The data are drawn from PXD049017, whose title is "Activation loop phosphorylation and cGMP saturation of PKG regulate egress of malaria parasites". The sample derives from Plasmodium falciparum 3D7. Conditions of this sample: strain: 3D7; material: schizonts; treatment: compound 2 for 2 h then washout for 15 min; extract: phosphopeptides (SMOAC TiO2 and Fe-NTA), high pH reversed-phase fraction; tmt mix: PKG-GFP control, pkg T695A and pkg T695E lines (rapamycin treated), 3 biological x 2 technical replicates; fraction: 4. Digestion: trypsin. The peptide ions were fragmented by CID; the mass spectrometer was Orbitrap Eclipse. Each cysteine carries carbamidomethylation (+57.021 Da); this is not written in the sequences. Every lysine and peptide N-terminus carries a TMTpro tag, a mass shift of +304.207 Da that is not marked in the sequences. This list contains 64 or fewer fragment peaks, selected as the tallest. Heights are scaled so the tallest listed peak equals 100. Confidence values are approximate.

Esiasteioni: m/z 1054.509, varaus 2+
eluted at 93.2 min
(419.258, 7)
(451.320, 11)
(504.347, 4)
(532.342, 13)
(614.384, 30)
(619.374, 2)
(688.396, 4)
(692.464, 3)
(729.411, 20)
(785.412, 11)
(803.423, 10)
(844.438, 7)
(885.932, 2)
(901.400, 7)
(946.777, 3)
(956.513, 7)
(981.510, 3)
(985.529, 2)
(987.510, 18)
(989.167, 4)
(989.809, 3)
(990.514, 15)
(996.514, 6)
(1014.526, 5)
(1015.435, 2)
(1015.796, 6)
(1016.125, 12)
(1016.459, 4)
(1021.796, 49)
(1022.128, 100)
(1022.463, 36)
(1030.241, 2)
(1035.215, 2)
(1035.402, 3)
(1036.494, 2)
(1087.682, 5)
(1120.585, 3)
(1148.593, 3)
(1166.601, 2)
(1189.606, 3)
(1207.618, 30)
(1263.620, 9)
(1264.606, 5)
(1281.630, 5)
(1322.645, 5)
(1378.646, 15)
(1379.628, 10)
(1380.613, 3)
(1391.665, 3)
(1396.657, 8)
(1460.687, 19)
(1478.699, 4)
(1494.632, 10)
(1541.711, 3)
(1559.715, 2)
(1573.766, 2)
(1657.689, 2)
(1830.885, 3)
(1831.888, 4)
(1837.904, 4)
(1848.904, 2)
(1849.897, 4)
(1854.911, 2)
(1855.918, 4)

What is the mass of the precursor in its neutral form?
That works out to 2107.003 Da: (m/z − 1.00728) × 2.

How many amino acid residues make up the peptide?
12 residues in total.

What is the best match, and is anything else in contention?
NISS(ph)DSLYDDYK
P(correct): 98%
Also possible: none close

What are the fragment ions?
419.26 b1, 451.32 y1, 504.35 a2, 532.34 b2, 614.38 y2, 619.37 b3, 688.40 b4-H3PO4, 729.41 y3, 803.42 b5-H3PO4, 844.44 y4, 901.40 b5, 1120.59 y6, 1166.60 b8-H3PO4, 1189.61 y7-H2O, 1207.62 y7, 1281.63 b9-H3PO4, 1322.65 y8, 1391.67 y9-H3PO4, 1396.66 b10-H3PO4, 1478.70 y10-H3PO4, 1494.63 b10, 1559.72 b11-H3PO4, 1657.69 b11

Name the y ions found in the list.
y1, y2, y3, y4, y6, y7 and y8.

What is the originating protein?
Kelch domain-containing protein, putative (PF3D7_1205400, Q8I5Z1), residues 445 to 456.

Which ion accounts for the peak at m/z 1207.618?
m/z 1207.618, ion y7, the last 7 residues (SLYDDYK), charge 1+.

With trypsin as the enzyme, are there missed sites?
It has none.